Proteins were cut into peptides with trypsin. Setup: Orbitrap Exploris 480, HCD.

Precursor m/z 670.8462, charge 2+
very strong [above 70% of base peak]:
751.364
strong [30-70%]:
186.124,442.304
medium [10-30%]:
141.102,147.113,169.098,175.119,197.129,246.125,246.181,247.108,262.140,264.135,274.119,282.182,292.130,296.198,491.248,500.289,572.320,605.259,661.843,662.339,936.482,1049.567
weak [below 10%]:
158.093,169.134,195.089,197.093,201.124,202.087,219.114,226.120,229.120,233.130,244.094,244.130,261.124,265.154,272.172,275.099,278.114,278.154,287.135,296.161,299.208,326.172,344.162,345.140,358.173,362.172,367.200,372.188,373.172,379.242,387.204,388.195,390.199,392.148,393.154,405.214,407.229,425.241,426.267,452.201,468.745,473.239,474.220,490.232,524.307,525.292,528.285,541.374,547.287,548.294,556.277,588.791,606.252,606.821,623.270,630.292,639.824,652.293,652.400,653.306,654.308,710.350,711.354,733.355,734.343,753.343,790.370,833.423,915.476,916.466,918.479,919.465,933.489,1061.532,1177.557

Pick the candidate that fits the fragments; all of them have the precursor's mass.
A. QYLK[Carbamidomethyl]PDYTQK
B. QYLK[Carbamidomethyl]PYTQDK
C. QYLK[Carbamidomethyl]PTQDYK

It's B: QYLK[Carbamidomethyl]PYTQDK.

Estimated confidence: probable
Matched peaks: y6 (751.36), parent-NH3 2+ (662.34), a2 (264.14), parent-H2O 2+ (661.84), y1 (147.11), b2 (292.13), y7 (936.48), y2 (262.14), y4 (491.25), b2-H2O (274.12), y8 (1049.57), PYTQD internal (605.26), b4-H2O (572.32), b3 (405.21), y5 (654.31), y3-NH3 (373.17), y6-H2O (733.36), b3-H2O (387.20), y3 (390.20), y6-NH3 (734.34), y3-H2O (372.19), y7 2+ (468.75), LK[Carbamidomethyl] internal (299.21), PYTQ internal (490.23), b6-NH3 (833.42), y2-H2O (244.13), y7-H2O (918.48), K[Carbamidomethyl]PYT internal (547.29), y9 2+ (606.82), PY-CO internal (233.13), b9-NH3 (1177.56), PYT internal (362.17), PY internal (261.12), TQD internal (345.14), y4-H2O (473.24), b9-H2O 2+ (588.79), PYT-H2O internal (344.16), y8 2+ (525.29), y4-NH3 (474.22), b7-H2O (933.49), QD internal (244.09)